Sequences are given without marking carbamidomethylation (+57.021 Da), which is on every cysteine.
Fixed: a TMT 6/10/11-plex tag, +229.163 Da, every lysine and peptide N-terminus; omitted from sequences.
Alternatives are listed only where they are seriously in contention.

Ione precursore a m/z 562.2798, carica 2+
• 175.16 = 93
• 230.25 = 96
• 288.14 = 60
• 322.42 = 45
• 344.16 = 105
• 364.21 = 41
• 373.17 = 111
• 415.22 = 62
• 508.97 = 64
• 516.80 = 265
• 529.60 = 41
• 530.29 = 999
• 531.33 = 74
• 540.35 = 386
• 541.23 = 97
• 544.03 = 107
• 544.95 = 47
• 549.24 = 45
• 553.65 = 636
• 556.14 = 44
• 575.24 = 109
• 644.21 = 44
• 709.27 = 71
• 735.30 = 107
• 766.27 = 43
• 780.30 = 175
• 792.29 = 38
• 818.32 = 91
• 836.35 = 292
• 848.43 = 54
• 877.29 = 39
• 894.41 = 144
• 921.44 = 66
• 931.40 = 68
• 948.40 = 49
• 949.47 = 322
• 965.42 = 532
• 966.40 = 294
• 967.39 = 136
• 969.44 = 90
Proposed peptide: NACCTLR, very high
PTMs: only the fixed ones
Formula: C41[13C]4H79N14[15N]O14S2
Mass error: -2.3 ppm
Explained intensity: 37%
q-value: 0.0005
Peptide ends: one end was not made by the enzyme
Order taken from the database: none
Matched peaks:
• 175.16 = 93 (y1)
• 230.25 = 96 (unknown)
• 288.14 = 60 (y2)
• 322.42 = 45 (unknown)
• 344.16 = 105 (b1)
• 364.21 = 41 (unknown)
• 373.17 = 111 (unknown)
• 415.22 = 62 (b2)
• 508.97 = 64 (unknown)
• 516.80 = 265 (unknown)
• 529.60 = 41 (unknown)
• 530.29 = 999 (unknown)
• 531.33 = 74 (unknown)
• 540.35 = 386 (unknown)
• 541.23 = 97 (unknown)
• 544.03 = 107 (unknown)
• 544.95 = 47 (unknown)
• 549.24 = 45 (y4)
• 553.65 = 636 (p-18^2)
• 556.14 = 44 (unknown)
• 575.24 = 109 (b3)
• 644.21 = 44 (unknown)
• 709.27 = 71 (y5)
• 735.30 = 107 (b4)
• 766.27 = 43 (unknown)
• 780.30 = 175 (y6)
• 792.29 = 38 (unknown)
• 818.32 = 91 (b5-18)
• 836.35 = 292 (b5)
• 848.43 = 54 (unknown)
• 877.29 = 39 (unknown)
• 894.41 = 144 (unknown)
• 921.44 = 66 (a6)
• 931.40 = 68 (b6-18)
• 948.40 = 49 (unknown)
• 949.47 = 322 (b6)
• 965.42 = 532 (unknown)
• 966.40 = 294 (unknown)
• 967.39 = 136 (unknown)
• 969.44 = 90 (unknown)

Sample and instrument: organism=Rattus norvegicus. Sample details: strain: Han Wistar (RjHan:WI); time: 12 weeks on diet; diet: CDAA and CSAA animals mixed in one TMT plex. Proteins were cut into peptides with trypsin. The instrument was Orbitrap Fusion Lumos, and the fragmentation method was CID. Fragments were measured at unit resolution, so match them within 0.5 m/z.